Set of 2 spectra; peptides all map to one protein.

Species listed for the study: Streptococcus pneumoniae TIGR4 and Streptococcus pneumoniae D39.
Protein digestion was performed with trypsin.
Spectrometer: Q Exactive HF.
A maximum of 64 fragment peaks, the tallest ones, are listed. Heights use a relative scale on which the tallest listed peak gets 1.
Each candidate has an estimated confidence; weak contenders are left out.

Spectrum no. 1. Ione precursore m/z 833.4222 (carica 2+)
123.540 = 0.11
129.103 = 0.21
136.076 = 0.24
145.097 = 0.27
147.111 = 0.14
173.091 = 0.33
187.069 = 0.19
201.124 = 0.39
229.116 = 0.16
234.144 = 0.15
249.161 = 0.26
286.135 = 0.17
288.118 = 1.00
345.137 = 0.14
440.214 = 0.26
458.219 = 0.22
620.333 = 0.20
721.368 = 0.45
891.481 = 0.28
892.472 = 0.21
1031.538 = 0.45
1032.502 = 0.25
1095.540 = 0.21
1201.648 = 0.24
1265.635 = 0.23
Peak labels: {"147.111": "y1", "234.144": "y2", "620.333": "y6", "721.368": "y7", "891.481": "y9", "1095.540": "y11", "1265.635": "y13", "173.091": "b2", "288.118": "b3", "458.219": "b5", "129.103": "y1-H2O", "1031.538": "y11-CH4SO", "440.214": "b5-H2O", "145.097": "a2", "187.069": "int(AD)", "201.124": "int(DI-CO)", "229.116": "int(DI)"}
Best candidate: TADIGIGM[Oxidation]GITGTEVSK (confidence 0.99)

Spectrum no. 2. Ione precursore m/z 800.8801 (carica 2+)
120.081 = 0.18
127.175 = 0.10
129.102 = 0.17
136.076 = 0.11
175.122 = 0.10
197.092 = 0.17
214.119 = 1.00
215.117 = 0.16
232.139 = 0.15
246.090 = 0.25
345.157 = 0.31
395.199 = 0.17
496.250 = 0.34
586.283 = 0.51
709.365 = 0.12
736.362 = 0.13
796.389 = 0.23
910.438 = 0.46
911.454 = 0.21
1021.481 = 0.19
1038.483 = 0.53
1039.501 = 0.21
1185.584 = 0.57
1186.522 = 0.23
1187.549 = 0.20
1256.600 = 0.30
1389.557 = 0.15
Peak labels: {"175.122": "y1", "232.139": "y2", "395.199": "y3", "496.250": "y4", "709.365": "y6", "796.389": "y7", "910.438": "y8", "1038.483": "y9", "1185.584": "y10", "1256.600": "y11", "214.119": "b2", "345.157": "b3", "215.117": "y2-NH3", "1021.481": "y9-NH3", "197.092": "b2-NH3", "246.090": "int(NM)", "120.081": "F immonium", "136.076": "Y immonium"}
Best candidate: VNMAFQNSNVTYGR (confidence 0.99)

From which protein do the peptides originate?
P-type Ca(2+) transporter (SPD_1383, A0A0H2ZP05, Streptococcus pneumoniae).

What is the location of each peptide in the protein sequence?
VNMAFQNSNVTYGR (199-212), TADIGIGMGITGTEVSK (637-653).

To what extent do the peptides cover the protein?
Of 898 residues, they cover 31 (3%).